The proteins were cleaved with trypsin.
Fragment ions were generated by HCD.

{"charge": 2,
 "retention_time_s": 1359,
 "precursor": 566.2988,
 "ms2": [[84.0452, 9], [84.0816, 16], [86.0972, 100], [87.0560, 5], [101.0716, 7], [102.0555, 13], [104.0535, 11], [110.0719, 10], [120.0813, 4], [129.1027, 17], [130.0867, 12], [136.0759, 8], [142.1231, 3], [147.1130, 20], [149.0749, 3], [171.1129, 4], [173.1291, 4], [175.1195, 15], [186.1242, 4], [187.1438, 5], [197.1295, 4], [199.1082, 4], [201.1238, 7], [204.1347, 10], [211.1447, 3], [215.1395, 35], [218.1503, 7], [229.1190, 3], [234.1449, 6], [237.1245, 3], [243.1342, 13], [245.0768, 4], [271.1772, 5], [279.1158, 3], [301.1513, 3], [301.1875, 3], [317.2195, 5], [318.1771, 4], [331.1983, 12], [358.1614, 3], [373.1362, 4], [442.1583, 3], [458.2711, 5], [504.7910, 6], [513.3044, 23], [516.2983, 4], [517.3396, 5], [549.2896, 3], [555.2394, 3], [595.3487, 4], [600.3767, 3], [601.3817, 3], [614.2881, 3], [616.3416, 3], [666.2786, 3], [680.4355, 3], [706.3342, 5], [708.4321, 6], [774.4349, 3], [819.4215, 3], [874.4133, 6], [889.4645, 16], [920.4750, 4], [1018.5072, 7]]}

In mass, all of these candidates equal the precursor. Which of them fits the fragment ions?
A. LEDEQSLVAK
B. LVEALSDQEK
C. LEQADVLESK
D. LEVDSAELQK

Candidate A. Per candidate, the matched b and y ions number 9 for A, 2 for B, 5 for C and 4 for D.

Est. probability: 99%
Assignments: 147.1130 y1, 218.1503 y2, 317.2195 y3, 517.3396 y5, 774.4349 y7, 889.4645 y8, 1018.5072 y9, 243.1342 b2, 358.1614 b3, 129.1027 y1-H2O, 130.0867 y1-NH3, 201.1238 y2-NH3, 215.1395 a2, 171.1129 int(VA), 245.0768 int(ED), 373.1362 int(DEQ), 84.0452 imm. E-H2O, 84.0816 imm. K-NH3, 86.0972 imm. L/I, 101.0716 imm. Q, 102.0555 imm. E